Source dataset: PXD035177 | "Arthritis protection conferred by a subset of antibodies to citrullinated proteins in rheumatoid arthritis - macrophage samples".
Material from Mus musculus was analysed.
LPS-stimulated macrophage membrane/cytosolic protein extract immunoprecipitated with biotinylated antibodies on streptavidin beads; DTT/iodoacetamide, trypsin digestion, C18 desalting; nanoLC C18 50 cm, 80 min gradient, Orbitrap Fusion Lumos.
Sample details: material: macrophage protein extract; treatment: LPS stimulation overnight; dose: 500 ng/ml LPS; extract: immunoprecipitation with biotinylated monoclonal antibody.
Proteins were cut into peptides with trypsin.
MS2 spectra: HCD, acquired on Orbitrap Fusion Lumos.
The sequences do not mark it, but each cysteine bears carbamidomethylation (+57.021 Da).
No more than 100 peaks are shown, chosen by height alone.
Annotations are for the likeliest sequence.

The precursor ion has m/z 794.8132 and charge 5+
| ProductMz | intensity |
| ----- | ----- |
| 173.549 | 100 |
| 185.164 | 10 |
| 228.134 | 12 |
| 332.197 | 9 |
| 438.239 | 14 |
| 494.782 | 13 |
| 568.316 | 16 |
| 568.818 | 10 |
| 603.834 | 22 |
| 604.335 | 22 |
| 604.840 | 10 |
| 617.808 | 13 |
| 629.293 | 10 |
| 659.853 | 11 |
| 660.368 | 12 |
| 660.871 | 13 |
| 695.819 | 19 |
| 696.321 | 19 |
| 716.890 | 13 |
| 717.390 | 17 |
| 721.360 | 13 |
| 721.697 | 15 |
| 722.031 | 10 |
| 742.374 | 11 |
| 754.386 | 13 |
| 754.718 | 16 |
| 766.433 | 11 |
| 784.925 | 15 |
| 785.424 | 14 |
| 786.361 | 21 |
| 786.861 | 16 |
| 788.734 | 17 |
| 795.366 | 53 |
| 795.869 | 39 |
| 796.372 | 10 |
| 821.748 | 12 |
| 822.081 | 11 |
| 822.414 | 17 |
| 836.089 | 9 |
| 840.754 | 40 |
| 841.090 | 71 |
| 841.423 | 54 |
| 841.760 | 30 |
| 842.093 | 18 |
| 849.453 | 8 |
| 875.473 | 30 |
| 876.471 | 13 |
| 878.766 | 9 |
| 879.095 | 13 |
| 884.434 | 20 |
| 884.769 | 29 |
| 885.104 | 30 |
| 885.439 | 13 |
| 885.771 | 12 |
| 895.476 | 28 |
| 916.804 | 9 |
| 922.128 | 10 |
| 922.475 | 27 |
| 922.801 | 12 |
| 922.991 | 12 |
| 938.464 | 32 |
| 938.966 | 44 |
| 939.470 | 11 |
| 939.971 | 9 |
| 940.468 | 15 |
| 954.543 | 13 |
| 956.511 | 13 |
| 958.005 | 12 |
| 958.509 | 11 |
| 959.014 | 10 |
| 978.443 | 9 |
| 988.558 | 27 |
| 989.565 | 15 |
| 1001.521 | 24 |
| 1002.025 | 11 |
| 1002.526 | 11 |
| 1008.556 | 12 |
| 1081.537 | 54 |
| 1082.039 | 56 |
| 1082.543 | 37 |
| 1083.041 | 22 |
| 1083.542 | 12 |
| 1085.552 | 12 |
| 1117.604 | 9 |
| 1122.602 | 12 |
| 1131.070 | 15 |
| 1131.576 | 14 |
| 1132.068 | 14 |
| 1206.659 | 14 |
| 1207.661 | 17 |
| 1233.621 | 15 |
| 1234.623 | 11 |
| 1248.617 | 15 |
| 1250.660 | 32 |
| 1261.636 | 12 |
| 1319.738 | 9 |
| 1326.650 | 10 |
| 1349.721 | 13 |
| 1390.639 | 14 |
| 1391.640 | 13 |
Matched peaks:
* 841.090 = y23 3+ isotope
* 1082.039 = y19 2+ isotope
* 841.423 = y23 3+ 2nd isotope
* 1081.537 = y19 2+
* 840.754 = y23 3+
* 1082.543 = y19 2+ 2nd isotope
* 841.760 = y23 3+ 3rd isotope
* 885.104 = y24 3+ 2nd isotope
* 875.473 = b9
* 884.769 = y24 3+ isotope
* 988.558 = b10
* 1001.521 = y18 2+
* 604.335 = b12 2+ isotope
* 603.834 = b12 2+
* 1083.041 = y19 2+ 3rd isotope
* 884.434 = y24 3+
* 717.390 = b14-H2O 2+ isotope
* 1207.661 = b12 isotope
* 822.414 = y22 3+ 2nd isotope
* 568.316 = b11 2+
* 754.718 = y20 3+ isotope
* 784.925 = y14 2+
* 1131.070 = y20 2+
* 721.697 = y19 3+ isotope
* 989.565 = b10 isotope
* 1131.576 = y20 2+ isotope
* 1132.068 = y20 2+ 2nd isotope
* 438.239 = b9 2+
* 1206.659 = b12
* 785.424 = y14 2+ isotope
* 716.890 = b14-H2O 2+
* 754.386 = y20 3+
* 876.471 = b9 isotope
* 494.782 = b10 2+
* 885.439 = y24 3+ 3rd isotope
* 721.360 = y19 3+
* 821.748 = y22 3+
* 228.134 = internal-GAV
* 958.005 = y17 2+
* 1002.526 = y18 2+ 2nd isotope
* 659.853 = y12 2+
* 822.081 = y22 3+ isotope
* 1002.025 = y18 2+ isotope
* 958.509 = y17 2+ isotope
* 722.031 = y19 3+ 2nd isotope
* 959.014 = y17 2+ 2nd isotope
* 568.818 = b11 2+ isotope
* 922.128 = y25 3+
* 604.840 = b12 2+ 2nd isotope
* 332.197 = internal-ALF
* 1319.738 = b13
* 1117.604 = b11-H2O
Candidates, best first:
* YRGAVGSLALFALMGTTVCSAFQHLGWIRPGLGYGSR, firm, 99%
Monoisotopic mass: 3969.0294 Da
Source protein: Glutathione S-transferase 3, mitochondrial (Mgst3, Q9CPU4)
Position in protein: 113-149
Organism: Mus musculus
Residues whose order the peaks leave open: Y1-A9, A21-Q23, H24-L25, G26-R37